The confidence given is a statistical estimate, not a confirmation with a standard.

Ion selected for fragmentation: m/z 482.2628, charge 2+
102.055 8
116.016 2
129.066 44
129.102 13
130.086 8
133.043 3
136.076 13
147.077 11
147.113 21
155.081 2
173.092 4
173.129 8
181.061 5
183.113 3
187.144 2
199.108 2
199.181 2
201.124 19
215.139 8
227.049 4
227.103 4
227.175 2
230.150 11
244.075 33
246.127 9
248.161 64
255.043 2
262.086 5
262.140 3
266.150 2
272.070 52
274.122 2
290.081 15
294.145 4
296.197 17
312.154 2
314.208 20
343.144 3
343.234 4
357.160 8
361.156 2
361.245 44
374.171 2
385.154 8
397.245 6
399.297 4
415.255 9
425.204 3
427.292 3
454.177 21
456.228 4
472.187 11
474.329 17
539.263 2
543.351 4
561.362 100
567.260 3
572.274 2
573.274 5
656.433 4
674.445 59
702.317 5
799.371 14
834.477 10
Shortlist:
1) EC(+57.02)ISIITK, probability 99%
Precursor mass error: +0.4 ppm; Share of listed intensity explained: 72%; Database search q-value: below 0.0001; Precursor neutral mass: 962.511 Da; Residues whose order the peaks leave open: none
Interpreted peaks:
147.113  y1
248.161  y2
361.245  y3
474.329  y4
561.362  y5
674.445  y6
834.477  y7
290.081  b2
129.102  y1-18
130.086  y1-17
230.150  y2-18
343.234  y3-18
543.351  y5-18
656.433  y6-18
272.070  b2-18
385.154  b3-18
472.187  b4-18
102.055  a1
262.086  a2
173.129  internal IS-28
183.113  internal IS-18
187.144  internal IT-28
199.181  internal II-28
201.124  internal IS
215.139  internal IT
227.175  internal II
246.127  internal C(+57.02)I-28
274.122  internal C(+57.02)I
296.197  internal ISI-18
314.208  internal ISI
343.144  internal C(+57.02)IS-18
361.156  internal C(+57.02)IS
415.255  internal SIIT
427.292  internal ISII
133.043  imm C(cam)

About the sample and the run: Sample conditions: organism: Cuerna striata; material: spermatostyles (pooled from several males); extract: SDS-PAGE gel slice, in-gel tryptic digest; fraction: gel slice 4. Digested with trypsin. Data acquired on Orbitrap Fusion Lumos.